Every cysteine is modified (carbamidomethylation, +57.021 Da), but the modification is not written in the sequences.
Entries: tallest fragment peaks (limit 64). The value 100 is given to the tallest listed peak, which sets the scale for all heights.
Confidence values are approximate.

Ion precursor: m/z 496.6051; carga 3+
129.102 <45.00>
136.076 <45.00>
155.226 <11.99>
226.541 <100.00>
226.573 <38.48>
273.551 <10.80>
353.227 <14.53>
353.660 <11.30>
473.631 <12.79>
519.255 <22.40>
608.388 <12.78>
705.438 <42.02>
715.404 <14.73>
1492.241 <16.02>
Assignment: KGGEFYTPPHVKK, fairly confident, 90%
Mods: none
Elemental formula: C70H106N18O18
Calculated monoisotopic mass: 1486.7932 Da
Mass error: +0.1 ppm
Matched intensity: 46%
Protein match: site-specific DNA-methyltransferase (adenine-specific) (CBS1_10245, A0ABX5QU38)
Location: 183-195
Species: Fervidobacterium changbaicum
Assigned peaks: y_1-H2O (129.102); immonium Y (136.076); y_6 (705.438); b_5 (519.255); y_6++ (353.227); y_5 (608.388)

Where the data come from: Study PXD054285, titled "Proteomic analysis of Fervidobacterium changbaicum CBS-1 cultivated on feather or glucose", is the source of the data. Organism(s): Fervidobacterium changbaicum. The sample: strain: CBS-1; genome: CP026721. Digestion was done with trypsin. Instrument = Orbitrap Exploris 480.